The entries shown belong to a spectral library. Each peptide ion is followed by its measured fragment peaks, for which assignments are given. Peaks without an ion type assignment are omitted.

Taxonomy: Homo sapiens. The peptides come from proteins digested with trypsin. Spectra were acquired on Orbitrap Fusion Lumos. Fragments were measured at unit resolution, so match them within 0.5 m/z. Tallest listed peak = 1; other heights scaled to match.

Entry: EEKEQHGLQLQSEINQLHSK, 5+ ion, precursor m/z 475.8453
mz: 129.07, int: 1.00 <y(1)-H2O>
mz: 147.03, int: 0.75 <y(1)>
mz: 726.14, int: 0.41 <y(6)>
mz: 371.05, int: 0.35 <y(3)>
mz: 484.30, int: 0.33 <y(4)>
mz: 234.05, int: 0.25 <y(2)>
mz: 387.11, int: 0.25 <b(3)>
mz: 839.27, int: 0.19 <y(7)>
mz: 727.21, int: 0.18 <y(6) isotope>
mz: 612.17, int: 0.17 <y(5)>
Est. probability: 99%

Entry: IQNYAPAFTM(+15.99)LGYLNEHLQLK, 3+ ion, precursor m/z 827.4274
mz: 241.96, int: 1.00 <b(2)>
mz: 136.04, int: 0.68 <Imm-Y>
mz: 501.22, int: 0.54 <y(4)>
mz: 129.08, int: 0.52 <y(1)-H2O>
mz: 147.14, int: 0.49 <y(1)>
mz: 356.03, int: 0.42 <b(3)>
mz: 638.24, int: 0.38 <y(5)>
mz: 388.19, int: 0.37 <y(3)>
mz: 260.13, int: 0.31 <y(2)>
mz: 251.10, int: 0.30 <y(4)(2+)>
mz: 214.01, int: 0.27 <a(2)>
mz: 573.19, int: 0.26 <b(5)-NH3>
mz: 1214.43, int: 0.25 <y(10)>
mz: 881.21, int: 0.24 <y(7)>
mz: 491.15, int: 0.23 <a(4)>
mz: 994.26, int: 0.22 <y(8)>
mz: 734.96, int: 0.22 <b(13)-H2O(2+)>
mz: 1215.42, int: 0.21 <y(10) isotope>
Est. probability: 99%

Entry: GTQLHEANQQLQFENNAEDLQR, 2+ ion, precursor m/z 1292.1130
mz: 416.12, int: 1.00 <y(3)>
mz: 175.09, int: 0.65 <y(1)>
mz: 666.25, int: 0.42 <b(6)>
mz: 537.10, int: 0.40 <b(5)>
mz: 959.24, int: 0.37 <y(8)>
mz: 509.05, int: 0.36 <a(5)>
mz: 269.01, int: 0.33 <b(3)-H2O>
mz: 531.17, int: 0.31 <y(4)>
mz: 1235.36, int: 0.31 <y(10)>
mz: 287.06, int: 0.27 <b(3)>
mz: 1088.25, int: 0.27 <y(9)>
mz: 737.14, int: 0.22 <b(7)>
mz: 731.24, int: 0.22 <y(6)>
mz: 979.18, int: 0.19 <b(9)>
mz: 1236.35, int: 0.19 <y(10) isotope>
mz: 141.05, int: 0.18 <b(2)-H2O>
mz: 417.24, int: 0.16 <y(3) isotope>
mz: 638.09, int: 0.16 <a(6)>
mz: 286.01, int: 0.15 <y(2)-NH3>
mz: 667.27, int: 0.13 <b(6) isotope>
mz: 845.11, int: 0.12 <y(7)>
mz: 851.17, int: 0.12 <b(8)>
mz: 400.17, int: 0.12 <b(4)>
mz: 303.17, int: 0.12 <y(2)>
mz: 960.17, int: 0.11 <y(8) isotope>
mz: 532.17, int: 0.10 <y(4) isotope>
mz: 1346.35, int: 0.10 <y(11)-NH3>
mz: 660.10, int: 0.10 <y(5)>
mz: 1107.33, int: 0.09 <b(10)>
mz: 802.99, int: 0.08 <y(13)(2+)>
mz: 846.12, int: 0.08 <y(7) isotope>
mz: 1363.41, int: 0.08 <y(11)>
mz: 738.01, int: 0.08 <b(7) isotope>
Est. probability: 99%

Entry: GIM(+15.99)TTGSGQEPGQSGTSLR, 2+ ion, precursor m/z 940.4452
mz: 902.20, int: 1.00 <y(9)>
mz: 175.03, int: 0.35 <y(1)>
mz: 903.12, int: 0.34 <y(9) isotope>
mz: 171.06, int: 0.28 <b(2)>
mz: 885.25, int: 0.21 <y(9)-NH3>
mz: 1360.35, int: 0.18 <y(14)>
mz: 805.04, int: 0.17 <y(8)>
mz: 143.02, int: 0.17 <a(2)>
mz: 318.12, int: 0.16 <b(3)>
mz: 1361.31, int: 0.15 <y(14) isotope>
mz: 533.03, int: 0.15 <y(5)>
mz: 1216.22, int: 0.14 <y(12)>
mz: 620.17, int: 0.13 <y(6)>
Est. probability: 99%